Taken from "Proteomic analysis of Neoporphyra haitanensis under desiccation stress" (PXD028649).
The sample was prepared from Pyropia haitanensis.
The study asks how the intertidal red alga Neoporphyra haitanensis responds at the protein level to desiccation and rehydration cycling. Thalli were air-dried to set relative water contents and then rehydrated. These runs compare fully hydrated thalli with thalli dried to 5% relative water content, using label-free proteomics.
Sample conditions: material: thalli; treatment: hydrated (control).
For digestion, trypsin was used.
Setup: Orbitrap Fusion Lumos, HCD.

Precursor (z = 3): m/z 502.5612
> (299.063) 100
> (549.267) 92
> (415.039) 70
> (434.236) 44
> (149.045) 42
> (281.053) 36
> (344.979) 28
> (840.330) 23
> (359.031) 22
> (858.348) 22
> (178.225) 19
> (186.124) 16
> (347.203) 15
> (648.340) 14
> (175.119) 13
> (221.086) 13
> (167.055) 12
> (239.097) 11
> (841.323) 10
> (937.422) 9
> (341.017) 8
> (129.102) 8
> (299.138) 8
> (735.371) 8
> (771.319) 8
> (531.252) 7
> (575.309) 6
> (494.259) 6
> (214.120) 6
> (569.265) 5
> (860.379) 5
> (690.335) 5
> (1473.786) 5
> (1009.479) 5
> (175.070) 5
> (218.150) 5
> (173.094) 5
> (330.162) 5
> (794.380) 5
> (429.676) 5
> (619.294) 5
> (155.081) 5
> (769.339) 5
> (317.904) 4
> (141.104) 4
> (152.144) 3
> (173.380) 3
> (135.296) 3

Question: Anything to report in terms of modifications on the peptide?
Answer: Yes. What should be reported: oxidation on M3.

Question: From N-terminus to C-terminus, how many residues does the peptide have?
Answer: 14 residues long.

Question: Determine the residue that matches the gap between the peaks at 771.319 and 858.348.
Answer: Gap: 87.029 | Match: serine (S) | Residue mass: 87.032

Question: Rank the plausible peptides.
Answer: NVM[+15.9949]HASDSVDSATR - very strong

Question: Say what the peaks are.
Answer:
175.119,y1 +R
347.203,y3 +AT
434.236,y4 +S
549.267,y5 +D
648.340,y6 +V
735.371,y7 +S
937.422,y9 +SD
214.120,b2 +NV
569.265,b5 +M[+15.9949]HA
771.319,b7 +SD
858.348,b8 +S
429.676,b8^2+
531.252,y5-H2O
840.330,b8-H2O
841.323,b8-NH3
186.124,a2

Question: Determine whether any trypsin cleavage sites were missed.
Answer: None.

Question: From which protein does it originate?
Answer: Uncharacterized protein (I4F81_012741, A0ACC3CK54, Pyropia yezoensis), residues 114 to 127.